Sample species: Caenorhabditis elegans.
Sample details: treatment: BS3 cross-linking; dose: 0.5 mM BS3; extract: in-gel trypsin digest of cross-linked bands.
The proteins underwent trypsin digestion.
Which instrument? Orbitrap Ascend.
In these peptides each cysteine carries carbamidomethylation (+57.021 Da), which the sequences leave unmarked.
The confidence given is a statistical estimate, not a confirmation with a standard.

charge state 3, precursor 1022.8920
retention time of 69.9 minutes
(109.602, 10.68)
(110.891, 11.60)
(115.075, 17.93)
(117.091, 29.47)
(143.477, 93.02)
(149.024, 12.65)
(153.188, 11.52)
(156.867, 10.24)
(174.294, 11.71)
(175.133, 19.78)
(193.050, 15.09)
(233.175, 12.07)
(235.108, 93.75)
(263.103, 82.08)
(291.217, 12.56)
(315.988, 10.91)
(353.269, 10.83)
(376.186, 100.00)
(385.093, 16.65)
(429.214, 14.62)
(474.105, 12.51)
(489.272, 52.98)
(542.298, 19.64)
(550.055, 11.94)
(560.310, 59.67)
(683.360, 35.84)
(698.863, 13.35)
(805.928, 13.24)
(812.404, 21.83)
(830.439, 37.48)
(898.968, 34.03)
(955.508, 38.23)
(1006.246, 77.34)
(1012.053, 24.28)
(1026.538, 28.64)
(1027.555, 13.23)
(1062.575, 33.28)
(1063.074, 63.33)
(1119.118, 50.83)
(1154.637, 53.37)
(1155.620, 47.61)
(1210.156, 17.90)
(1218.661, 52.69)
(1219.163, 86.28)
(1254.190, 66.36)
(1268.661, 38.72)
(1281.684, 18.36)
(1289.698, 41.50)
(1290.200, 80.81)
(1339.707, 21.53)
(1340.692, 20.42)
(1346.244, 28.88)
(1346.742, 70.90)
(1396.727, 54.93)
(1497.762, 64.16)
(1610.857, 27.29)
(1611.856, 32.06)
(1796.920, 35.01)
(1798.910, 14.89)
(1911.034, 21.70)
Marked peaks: none made
Possible sequences: not identified